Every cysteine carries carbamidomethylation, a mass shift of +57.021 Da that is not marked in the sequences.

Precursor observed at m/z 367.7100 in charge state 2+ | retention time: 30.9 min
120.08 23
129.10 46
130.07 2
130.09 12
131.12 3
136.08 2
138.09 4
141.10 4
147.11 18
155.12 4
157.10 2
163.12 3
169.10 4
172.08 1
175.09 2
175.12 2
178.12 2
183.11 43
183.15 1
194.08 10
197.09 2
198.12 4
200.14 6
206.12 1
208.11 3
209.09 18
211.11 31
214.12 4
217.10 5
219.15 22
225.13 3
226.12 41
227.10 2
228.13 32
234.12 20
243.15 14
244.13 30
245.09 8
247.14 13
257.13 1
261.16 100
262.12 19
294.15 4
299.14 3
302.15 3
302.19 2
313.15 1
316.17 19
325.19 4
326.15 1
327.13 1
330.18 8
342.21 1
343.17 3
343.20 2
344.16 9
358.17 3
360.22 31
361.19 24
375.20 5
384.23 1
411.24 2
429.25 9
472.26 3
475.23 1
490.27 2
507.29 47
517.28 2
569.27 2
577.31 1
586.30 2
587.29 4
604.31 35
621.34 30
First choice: LNFVNK
Est. probability: 90%
Runners-up: none found
Mods: none
Chemical formula: C34H55N9O9
Calculated mass: 733.4123 Da
Bonds covered: 5 of 5
Protein: Dedicator of cytokinesis protein 8 (DOCK8, Q8NF50)
Position in protein: 570-575
Species: Homo sapiens
Neutral mass: 733.405 Da
Residues whose order the peaks leave open: none
What each peak is: imm F (120.08); y1-H2O (129.10); y1-NH3 (130.09); y1 (147.11); a2 (200.14); b2-NH3 (211.11); VN internal (214.12); FV-CO internal (219.15); b2 (228.13); NF-CO internal (234.12); y2-H2O (243.15); y2-NH3 (244.13); FV internal (247.14); y2 (261.16); NF internal (262.12); y3-H2O (342.21); y3-NH3 (343.20); b3-NH3 (358.17); y3 (360.22); NFV internal (361.19); b3 (375.20); NFVN internal (475.23); y4-NH3 (490.27); y4 (507.29); y5-NH3 (604.31); y5 (621.34)

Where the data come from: Species sampled: Homo sapiens. Digestion protease: trypsin. Fragmented by HCD.